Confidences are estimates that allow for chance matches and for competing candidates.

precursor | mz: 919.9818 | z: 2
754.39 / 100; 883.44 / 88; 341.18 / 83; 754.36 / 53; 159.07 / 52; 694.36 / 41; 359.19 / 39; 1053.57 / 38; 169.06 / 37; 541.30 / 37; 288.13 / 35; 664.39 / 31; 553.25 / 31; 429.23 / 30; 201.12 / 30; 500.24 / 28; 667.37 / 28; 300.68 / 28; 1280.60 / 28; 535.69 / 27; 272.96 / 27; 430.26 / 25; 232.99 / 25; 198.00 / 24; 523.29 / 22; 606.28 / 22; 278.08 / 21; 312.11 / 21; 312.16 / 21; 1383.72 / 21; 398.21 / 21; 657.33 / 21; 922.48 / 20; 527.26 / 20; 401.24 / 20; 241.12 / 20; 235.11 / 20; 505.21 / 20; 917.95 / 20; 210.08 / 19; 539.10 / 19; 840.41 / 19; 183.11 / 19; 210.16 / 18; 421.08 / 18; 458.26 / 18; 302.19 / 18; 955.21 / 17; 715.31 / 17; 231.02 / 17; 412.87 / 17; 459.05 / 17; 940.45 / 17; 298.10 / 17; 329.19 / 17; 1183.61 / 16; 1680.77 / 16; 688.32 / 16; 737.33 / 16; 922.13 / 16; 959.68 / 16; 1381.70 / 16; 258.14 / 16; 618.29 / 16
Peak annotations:
ion	m/z
y3 +GPR	329.19
y7	657.33
y8 +P	754.39
y14	1381.70
b2 +SI	201.12
b4 +SA	359.19
b5 +V	458.26
y3-NH3	312.16
y4-H2O	398.21
b2-H2O	183.11
b4-H2O	341.18
a5	430.26
internal-SAV	258.14
internal-VSLE	429.23
Top hit: SISAVSLEVAQPGPSSGPR
Match confidence: uncertain, 55%
Competing matches: none in contention
Measured neutral mass: 1837.949 Da

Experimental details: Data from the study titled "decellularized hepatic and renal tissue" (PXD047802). Material from Mus musculus was analysed. Decellularized scaffolds extracted with 4% CHAPS buffer, urea, on-filter (FASP) trypsin digestion, ZipTip C18 desalting; nanoHPLC 90 min 2–44% acetonitrile gradient on Impact II ESI-QTOF, label-free quantification. The peptides come from proteins digested with trypsin. MS/MS acquired on impact II.